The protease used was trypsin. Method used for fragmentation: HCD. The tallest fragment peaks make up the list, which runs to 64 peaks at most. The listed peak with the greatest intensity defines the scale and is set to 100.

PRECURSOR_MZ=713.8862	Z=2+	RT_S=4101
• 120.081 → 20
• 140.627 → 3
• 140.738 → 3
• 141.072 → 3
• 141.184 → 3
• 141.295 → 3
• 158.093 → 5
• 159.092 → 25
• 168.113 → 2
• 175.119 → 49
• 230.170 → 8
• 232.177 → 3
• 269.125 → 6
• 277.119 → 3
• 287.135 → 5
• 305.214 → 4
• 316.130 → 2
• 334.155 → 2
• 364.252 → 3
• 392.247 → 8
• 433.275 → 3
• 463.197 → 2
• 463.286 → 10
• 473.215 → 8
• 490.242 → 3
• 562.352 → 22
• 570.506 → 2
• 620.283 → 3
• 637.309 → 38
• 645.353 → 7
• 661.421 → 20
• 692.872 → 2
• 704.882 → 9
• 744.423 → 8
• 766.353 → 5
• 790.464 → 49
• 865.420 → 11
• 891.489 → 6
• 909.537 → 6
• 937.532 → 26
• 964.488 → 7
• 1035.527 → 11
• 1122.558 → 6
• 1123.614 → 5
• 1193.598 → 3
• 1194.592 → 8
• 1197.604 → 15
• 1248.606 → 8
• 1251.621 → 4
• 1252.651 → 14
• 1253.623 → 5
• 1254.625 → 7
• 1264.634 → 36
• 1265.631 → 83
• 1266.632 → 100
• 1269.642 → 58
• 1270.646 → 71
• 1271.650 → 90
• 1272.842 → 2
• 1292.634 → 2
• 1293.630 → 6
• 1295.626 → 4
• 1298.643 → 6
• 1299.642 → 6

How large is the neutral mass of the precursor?
It comes to 1425.758 Da, via (m/z − 1.00728) × 2.

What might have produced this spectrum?
(tmtpro)-SAVVEFWER
How sure: 99%

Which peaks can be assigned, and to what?
790.464 b5+
175.119 y1+
637.309 y4+
937.532 b6+
159.092 W immonium
562.352 b3+
120.081 F immonium
661.421 b4+
1252.651 b8+
1035.527 y8+
865.420 y6+
463.286 b2+
704.882 precursor-H2O++
392.247 b1+
473.215 y3-NH3+
964.488 y7+
909.537 a6+
766.353 y5+
287.135 y2-NH3+
1123.614 b7+
158.093 y1-NH3+
305.214 tag ion
490.242 y3+
620.283 y4-NH3+
364.252 a1+
463.197 internal EFW

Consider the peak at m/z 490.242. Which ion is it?
Ion y3+ is the peak at m/z 490.242: the last 3 residues (WER), charge 1+.

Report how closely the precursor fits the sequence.
Expected m/z 713.8861; deviation +0.1 ppm.

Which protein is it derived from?
Sodium- and chloride-dependent GABA transporter 1 (Slc6a1, P31648), residues 187 to 195; number of other genes with the same peptide: 1.

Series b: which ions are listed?
b1, b2, b3, b4, b5, b6, b7 and b8.